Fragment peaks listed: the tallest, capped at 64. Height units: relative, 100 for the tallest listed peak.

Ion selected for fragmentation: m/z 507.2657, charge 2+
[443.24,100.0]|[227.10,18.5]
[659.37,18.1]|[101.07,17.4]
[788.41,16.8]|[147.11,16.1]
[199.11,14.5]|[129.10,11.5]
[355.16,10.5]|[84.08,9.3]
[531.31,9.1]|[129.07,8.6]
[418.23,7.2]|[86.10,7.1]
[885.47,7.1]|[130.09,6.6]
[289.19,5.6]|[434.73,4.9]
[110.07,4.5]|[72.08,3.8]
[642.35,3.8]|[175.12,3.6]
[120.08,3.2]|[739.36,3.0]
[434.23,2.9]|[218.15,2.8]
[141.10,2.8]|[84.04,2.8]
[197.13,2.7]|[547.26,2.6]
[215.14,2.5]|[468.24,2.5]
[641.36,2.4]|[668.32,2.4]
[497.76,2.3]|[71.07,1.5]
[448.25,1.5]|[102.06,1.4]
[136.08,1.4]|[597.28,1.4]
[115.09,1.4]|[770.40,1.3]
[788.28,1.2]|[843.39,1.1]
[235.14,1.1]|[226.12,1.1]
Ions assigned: 147.11 y1, 218.15 y2, 289.19 y3, 418.23 y4, 531.31 y5, 659.37 y6, 788.41 y7, 885.47 y8, 443.24 y8++, 129.07 b2, 226.12 b3, 355.16 b4, 129.10 y1-H2O, 130.09 y1-NH3, 641.36 y6-H2O, 642.35 y6-NH3, 770.40 y7-H2O, 434.23 y8-H2O++, 434.73 y8-NH3++, 101.07 a2, 199.11 internal PE-CO, 227.10 internal PE, 468.24 internal PEQI, 597.28 internal PEQIE, 668.32 internal PEQIEA, 84.04 imm E-H2O, 84.08 imm K-NH3, 86.10 imm L/I, 102.06 imm E
Sequence: GAPEQIEAAK - 99%
Modified residues: none | Theoretical neutral mass: 1012.5189 Da | Share of listed intensity explained: 89% | Bond coverage: 8 of 9 | Order not shown by the fragments: G1-A2

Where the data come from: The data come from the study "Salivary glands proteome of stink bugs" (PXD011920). Sample details: material: salivary glands (mature females); extract: soluble protein, trypsin digest. For digestion, trypsin was used. Source instrument: Q Exactive Plus.